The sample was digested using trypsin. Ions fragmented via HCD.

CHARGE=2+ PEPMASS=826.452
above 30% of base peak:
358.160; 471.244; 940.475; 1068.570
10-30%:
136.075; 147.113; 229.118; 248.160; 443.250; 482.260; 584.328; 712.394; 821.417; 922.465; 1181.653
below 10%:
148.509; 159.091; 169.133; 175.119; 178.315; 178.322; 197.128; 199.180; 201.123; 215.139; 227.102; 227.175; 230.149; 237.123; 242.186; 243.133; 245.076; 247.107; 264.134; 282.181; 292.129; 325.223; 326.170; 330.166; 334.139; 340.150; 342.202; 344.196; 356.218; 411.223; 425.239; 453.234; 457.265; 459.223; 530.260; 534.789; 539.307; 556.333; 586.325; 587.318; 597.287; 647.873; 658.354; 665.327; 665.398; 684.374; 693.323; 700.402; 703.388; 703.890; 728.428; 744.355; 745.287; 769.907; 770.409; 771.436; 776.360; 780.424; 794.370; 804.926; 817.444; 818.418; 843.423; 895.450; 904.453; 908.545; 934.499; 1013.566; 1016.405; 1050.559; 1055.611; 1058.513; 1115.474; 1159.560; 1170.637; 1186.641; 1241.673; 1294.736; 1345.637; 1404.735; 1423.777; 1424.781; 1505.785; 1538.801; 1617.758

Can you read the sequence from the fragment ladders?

The neutral mass of the precursor (m/z 826.452, 2+) is 1650.889 Da.

y series from the C-terminal end, starting value H2O + H+ (19.018):
y1 147.113: +128.095 = K
y2 248.160: +101.047 = T
y3 411.223: +163.063 = Y
y4 482.260: +71.037 = A
y5 597.287: +115.027 = D
y6 744.355: +147.068 = F
y7 843.423: +99.068 = V
y8 940.475: +97.052 = P
y9 1068.570: +128.095 = K
y10 1181.653: +113.083 = L/I
y11 1294.736: +113.083 = L/I
y12 1423.777: +129.041 = E
y13 1538.801: +115.024 = D
Subtracting the last y ion from MH+: 113.10 = L/I

With a proton (1.007) as the starting point, the b ladder from the N-terminus reads:
b2 229.118: +228.111 = a gap that could be D + L/I, or E + V, or M + P
b3 358.160: +129.042 = E
b4 471.244: +113.084 = L/I
b5 584.328: +113.084 = L/I
b ion 908.545: +324.217 = an unresolved gap
b ion 1055.611: +147.066 = F
b ion 1170.637: +115.026 = D
b ion 1241.673: +71.036 = A
b ion 1404.735: +163.062 = Y
b ion 1505.785: +101.050 = T
Remaining mass between the last b ion and MH+ - H2O: 128.10 = K

Answer: the peptide is IDELIKPVFDAYTK, with calculated mass 1650.887 Da. The ladders do not distinguish L from I.

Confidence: 0.99
Assignments:
| m/z | ion |
|---|---|
| 147.113 | y1 |
| 248.160 | y2 |
| 411.223 | y3 |
| 482.260 | y4 |
| 597.287 | y5 |
| 744.355 | y6 |
| 843.423 | y7 |
| 940.475 | y8 |
| 1068.570 | y9 |
| 534.789 | y9^2+ |
| 1181.653 | y10 |
| 1294.736 | y11 |
| 647.873 | y11^2+ |
| 1423.777 | y12 |
| 712.394 | y12^2+ |
| 1538.801 | y13 |
| 769.907 | y13^2+ |
| 229.118 | b2 |
| 358.160 | b3 |
| 471.244 | b4 |
| 584.328 | b5 |
| 908.545 | b8 |
| 1055.611 | b9 |
| 1170.637 | b10 |
| 1241.673 | b11 |
| 1404.735 | b12 |
| 1505.785 | b13 |
| 230.149 | y2-18 |
| 922.465 | y8-18 |
| 1050.559 | y9-18 |
| 703.388 | y12-18^2+ |
| 340.150 | b3-18 |
| 453.234 | b4-18 |
| 201.123 | a2 |
| 330.166 | a3 |
| 443.250 | a4 |
| 556.333 | a5 |
| 817.444 | p-18^2+ |
| 169.133 | PV-28 internal |
| 197.128 | PV internal |
| 199.180 | LI-28 internal |
| 215.139 | EL-28 internal |
| 227.175 | LI internal |
| 242.186 | IK internal |
| 243.133 | EL internal |
| 245.076 | DE internal |
| 325.223 | KPV internal |
| 334.139 | FDA internal |
| 344.196 | PVF internal |
| 356.218 | ELI internal |
| 459.223 | PVFD internal |
| 530.260 | PVFDA internal |
| 693.323 | PVFDAY internal |
| 136.075 | immonium Y |
| 703.890 | y12-18^2+ isotope |
| 770.409 | y13^2+ isotope |
| 1424.781 | y12 isotope |